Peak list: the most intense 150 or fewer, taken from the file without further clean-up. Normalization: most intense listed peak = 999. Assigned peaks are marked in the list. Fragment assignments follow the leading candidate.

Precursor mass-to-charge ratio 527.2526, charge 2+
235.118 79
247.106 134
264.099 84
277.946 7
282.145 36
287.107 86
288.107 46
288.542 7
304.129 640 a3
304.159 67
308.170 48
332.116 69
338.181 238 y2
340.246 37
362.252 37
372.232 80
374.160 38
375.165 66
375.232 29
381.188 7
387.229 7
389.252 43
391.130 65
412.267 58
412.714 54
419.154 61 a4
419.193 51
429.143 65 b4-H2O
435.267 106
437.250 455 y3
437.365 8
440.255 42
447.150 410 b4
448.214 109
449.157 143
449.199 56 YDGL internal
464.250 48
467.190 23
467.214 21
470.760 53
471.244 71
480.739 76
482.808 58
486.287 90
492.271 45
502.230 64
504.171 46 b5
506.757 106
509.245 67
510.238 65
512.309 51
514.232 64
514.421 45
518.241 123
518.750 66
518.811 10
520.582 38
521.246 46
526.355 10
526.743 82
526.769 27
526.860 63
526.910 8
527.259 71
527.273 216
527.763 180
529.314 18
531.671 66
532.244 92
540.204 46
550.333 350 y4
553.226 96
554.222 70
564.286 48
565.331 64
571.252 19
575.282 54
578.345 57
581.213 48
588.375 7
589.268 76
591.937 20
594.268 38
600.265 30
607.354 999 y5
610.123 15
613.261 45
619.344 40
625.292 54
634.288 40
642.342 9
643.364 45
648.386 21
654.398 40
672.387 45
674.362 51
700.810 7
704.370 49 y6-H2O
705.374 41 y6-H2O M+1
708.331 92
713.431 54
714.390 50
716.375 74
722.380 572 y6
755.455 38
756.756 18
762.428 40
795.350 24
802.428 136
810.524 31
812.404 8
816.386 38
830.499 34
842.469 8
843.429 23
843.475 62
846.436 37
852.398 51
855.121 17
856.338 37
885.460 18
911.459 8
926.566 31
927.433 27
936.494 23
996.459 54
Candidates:
#1 GQ(-17.03)YDGLVYR - fair, 70%
Neutral mass: 1052.491 Da

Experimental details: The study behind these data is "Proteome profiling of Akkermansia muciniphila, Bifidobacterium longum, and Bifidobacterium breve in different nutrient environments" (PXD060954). The sample under study is from Akkermansia muciniphila ATCC BAA-835. Recorded for this sample: strain: ATCC BAA-835; treatment: monoculture; medium: BHI base medium; material: cell pellet; time: 24 h. Enzymatic digestion was performed using trypsin. The mass spectrometer used for acquisition was timsTOF Pro.